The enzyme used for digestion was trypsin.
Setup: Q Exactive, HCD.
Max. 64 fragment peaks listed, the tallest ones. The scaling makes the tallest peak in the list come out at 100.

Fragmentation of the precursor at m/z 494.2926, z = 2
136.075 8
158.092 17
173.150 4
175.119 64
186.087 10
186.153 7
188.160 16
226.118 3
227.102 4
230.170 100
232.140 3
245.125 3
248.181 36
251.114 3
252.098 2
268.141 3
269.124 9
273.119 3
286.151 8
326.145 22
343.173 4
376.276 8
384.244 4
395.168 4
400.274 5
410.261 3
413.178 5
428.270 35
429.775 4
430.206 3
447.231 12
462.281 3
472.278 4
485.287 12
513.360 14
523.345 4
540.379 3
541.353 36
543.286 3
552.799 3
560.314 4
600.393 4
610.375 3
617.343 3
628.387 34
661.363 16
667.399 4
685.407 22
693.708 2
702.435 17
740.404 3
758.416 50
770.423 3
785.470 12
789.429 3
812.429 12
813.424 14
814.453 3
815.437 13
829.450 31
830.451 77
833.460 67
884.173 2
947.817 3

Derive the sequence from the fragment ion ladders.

Neutral mass 986.571 Da (precursor m/z 494.2926, 2+).

y ladder, read from the C-terminal end, beginning with water plus a proton (19.018):
y1 175.119: +156.101 = R
y ion 447.231: +272.112 = a stretch of undetermined residues
y ion 560.314: +113.083 = L/I
y ion 661.363: +101.049 = T
Gap between the last y ion and the whole peptide (MH+): 326.21 = P with the terminal +229.16

The b ions, taken from the N-terminus, build up from a proton (1.007):
b2 428.270: +427.263 = a gap (could be P + T, after taking off the terminal +229.16, in either order)
b3 541.353: +113.083 = L/I
b4 628.387: +87.034 = S
b5 685.407: +57.020 = G
Final b -> MH+ less water: 284.16 = a gap (could be Q + R, in either order)

From b 685.407, y 175.119 and the neutral mass: 128.06 = Q

The assignment is [TMT6plex]-PTLSGQR, and calculation gives its mass as 986.571 Da. The masses do not tell L from I, so that choice is not read from the ladders.

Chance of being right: 0.99
Peak identities: 158.09 [y1-NH3], 175.12 [y1], 230.17 [whole tag], 273.12 [int SGQ], 286.15 [y2-NH3], 343.17 [y3-NH3], 400.27 [a2], 410.26 [b2-H2O], 428.27 [b2], 430.21 [y4-NH3], 447.23 [y4], 485.29 [precursor-H2O^2+], 513.36 [a3], 523.35 [b3-H2O], 541.35 [b3], 543.29 [y5-NH3], 560.31 [y5], 600.39 [a4], 610.38 [b4-H2O], 628.39 [b4], 661.36 [y6], 667.40 [b5-H2O], 685.41 [b5]